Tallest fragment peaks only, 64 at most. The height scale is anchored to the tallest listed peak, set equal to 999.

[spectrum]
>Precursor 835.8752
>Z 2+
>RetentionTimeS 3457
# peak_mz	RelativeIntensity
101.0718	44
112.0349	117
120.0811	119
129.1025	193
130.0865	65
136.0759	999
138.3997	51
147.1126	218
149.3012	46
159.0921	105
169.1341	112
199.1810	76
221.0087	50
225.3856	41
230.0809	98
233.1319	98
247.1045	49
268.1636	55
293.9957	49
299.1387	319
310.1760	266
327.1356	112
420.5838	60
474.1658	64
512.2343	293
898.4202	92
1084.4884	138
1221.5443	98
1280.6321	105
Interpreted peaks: 147.1126 y1 +K, 310.1760 y2 +Y, 512.2343 y4 +SD, 898.4202 y7 +SWI, 1084.4884 y9 +AD, 327.1356 b2 +YY, 474.1658 b3 +M(ox), 129.1025 y1-H2O, 130.0865 y1-NH3, 299.1387 a2, 136.0759 immonium Y, 159.0921 immonium W
Ranked matches:
  YYM(ox)LADSWISDYK	0.99
Calculated mass: 1669.7334 Da | Mass error: +1.5 ppm | Backbone bonds with an ion: 7 of 12 | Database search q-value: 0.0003

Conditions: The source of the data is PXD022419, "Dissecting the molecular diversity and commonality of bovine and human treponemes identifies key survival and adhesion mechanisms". Experimental condition: organism: Treponema pedis; material: cell pellet. Digestion enzyme: trypsin. Instrument: Q Exactive.